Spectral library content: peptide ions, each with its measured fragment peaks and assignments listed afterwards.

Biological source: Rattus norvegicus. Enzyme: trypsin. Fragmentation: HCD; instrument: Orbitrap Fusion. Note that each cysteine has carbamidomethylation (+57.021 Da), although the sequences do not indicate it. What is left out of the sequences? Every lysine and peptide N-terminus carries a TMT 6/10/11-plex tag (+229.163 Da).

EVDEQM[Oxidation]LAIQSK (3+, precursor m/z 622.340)
157.133 6
166.053 4
169.133 4
230.170 38 cleaved tag
233.132 5
240.098 6
242.150 4 internal-IQ
245.077 8 internal-DE
248.181 4
287.182 13 y3-H2O^2
331.218 4 a1
342.674 6
351.187 4
351.679 25
359.213 20 b1
360.193 8
376.276 49 y1
397.698 4
406.703 5
415.709 17
416.706 5
425.712 4
430.287 5 a2
439.709 4
440.271 4 b2-H2O
448.222 6
456.219 11
457.227 36
458.282 29 b2
462.306 5
463.308 90 y2
471.708 5
480.221 20
489.226 68
499.772 15
535.290 6
573.309 97 b3
573.357 11 y3-H2O
574.341 28 y3-NH3
591.367 84 y3
658.410 4
669.415 4
674.356 8 a4
701.363 4
702.352 64 b4
704.451 60 y4
719.378 16
760.371 4
775.488 30 y5
802.414 14 a5
812.399 9 b5-H2O
813.390 5 b5-NH3
829.413 4
830.410 100 b5
831.403 20
888.572 7 y6
913.447 22 b6-CH4SO
914.437 4
960.420 5 b6-NH3
977.445 46 b6
1026.530 6 b7-CH4SO
1090.529 7 b7
1097.567 6 b8-CH4SO
1161.565 5 b8
Match confidence: almost certain

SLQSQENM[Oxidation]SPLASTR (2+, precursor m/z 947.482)
158.092 5 y1-NH3
173.150 7
175.119 15 y1
181.598 24
183.149 6
186.153 11
188.159 11
229.167 7
230.170 100 cleaved tag
240.134 5
248.180 7
259.140 6 y2-NH3
276.167 6 y2
282.181 6 internal-PLA
289.207 9 a1
317.202 29 b1
323.170 4
376.277 9
377.240 4
402.292 9 a2
430.287 16 b2
434.236 8 y4
459.187 4 internal-SQEN
476.271 36
488.247 8
490.320 6
504.266 16
530.350 5 a3
547.341 48
550.283 4
558.346 20 b3
563.303 27
591.298 26
642.356 6
644.373 24 y6
662.368 12
662.406 4
731.398 20
745.442 6 a5
759.388 15
773.436 8 b5
791.411 6
802.429 7
814.443 6 y8-CH4SO
823.362 4
830.424 9
862.441 5
874.481 6 a6
879.960 4
902.475 7 b6
915.482 16 p-CH4SO^2
928.486 7 y9-CH4SO
931.472 4
963.500 5
971.500 4
1016.522 8 b7
1032.518 4
1057.533 5 y10-CH4SO
1075.564 4
1135.577 6
1185.583 4 y11-CH4SO
1272.612 6 y12-CH4SO
1347.633 4 b10
1672.836 4
Match confidence: almost certain